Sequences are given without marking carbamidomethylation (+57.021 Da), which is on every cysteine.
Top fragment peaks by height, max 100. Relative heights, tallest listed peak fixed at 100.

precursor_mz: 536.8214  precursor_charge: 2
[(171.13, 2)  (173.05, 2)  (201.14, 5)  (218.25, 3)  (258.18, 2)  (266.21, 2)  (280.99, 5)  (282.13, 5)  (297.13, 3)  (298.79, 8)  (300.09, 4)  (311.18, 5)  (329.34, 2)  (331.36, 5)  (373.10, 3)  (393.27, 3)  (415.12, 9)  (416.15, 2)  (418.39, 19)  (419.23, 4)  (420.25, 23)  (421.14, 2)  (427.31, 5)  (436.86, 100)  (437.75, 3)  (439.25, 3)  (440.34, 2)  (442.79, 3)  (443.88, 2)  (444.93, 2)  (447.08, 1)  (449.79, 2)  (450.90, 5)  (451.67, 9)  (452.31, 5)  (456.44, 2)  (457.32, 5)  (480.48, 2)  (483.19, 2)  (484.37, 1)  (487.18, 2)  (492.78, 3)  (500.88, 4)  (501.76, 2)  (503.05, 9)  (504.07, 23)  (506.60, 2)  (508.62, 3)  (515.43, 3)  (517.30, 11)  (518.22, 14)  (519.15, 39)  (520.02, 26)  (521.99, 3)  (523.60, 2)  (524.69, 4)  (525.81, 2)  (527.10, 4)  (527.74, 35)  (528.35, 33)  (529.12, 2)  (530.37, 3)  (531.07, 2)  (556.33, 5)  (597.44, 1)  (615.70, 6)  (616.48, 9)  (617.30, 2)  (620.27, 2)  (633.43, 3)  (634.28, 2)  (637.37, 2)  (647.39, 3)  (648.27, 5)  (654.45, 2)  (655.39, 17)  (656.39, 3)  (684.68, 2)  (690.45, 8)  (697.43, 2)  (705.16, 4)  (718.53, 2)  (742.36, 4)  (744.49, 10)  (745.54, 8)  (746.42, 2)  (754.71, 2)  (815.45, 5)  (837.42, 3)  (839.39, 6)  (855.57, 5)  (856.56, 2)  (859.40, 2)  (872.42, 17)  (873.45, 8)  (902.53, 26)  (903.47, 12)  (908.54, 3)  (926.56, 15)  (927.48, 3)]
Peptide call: GLSAQVVSLAK, 0.99
PTMs: none | Chemical formula: C47H85N13O15 | Mass error: -0.5 ppm | Explained intensity: 31% | Backbone bonds with an ion: 9 of 10 | Protein: Heterokaryon incompatibility domain-containing protein (KP509_17G057800, A0A8T2SX82)
Ion assignments: 201.14: y2-17; 218.25: y2; 311.18: b4-18; 331.36: y3; 418.39: y4; 419.23: y4 iso1; 439.25: b5-18; 457.32: b5; 517.30: y5; 527.74: prec-18^2; 556.33: b6; 616.48: y6; 617.30: y6 iso1; 655.39: b7; 656.39: b7 iso1; 742.36: b8; 744.49: y7; 815.45: y8; 837.42: b9-18; 855.57: b9; 856.56: b9 iso1; 902.53: y9; 903.47: y9 iso1; 908.54: b10-18; 926.56: b10; 927.48: b10 iso1

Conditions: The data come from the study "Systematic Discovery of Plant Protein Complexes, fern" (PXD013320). The sample material stems from Ceratopteris richardii. Experimental condition: run type: fraction series; material: frond extract; extract: native extract, size exclusion chromatography. enzyme=trypsin. The instrument was Orbitrap Fusion. Fragment tolerance: 0.5 m/z.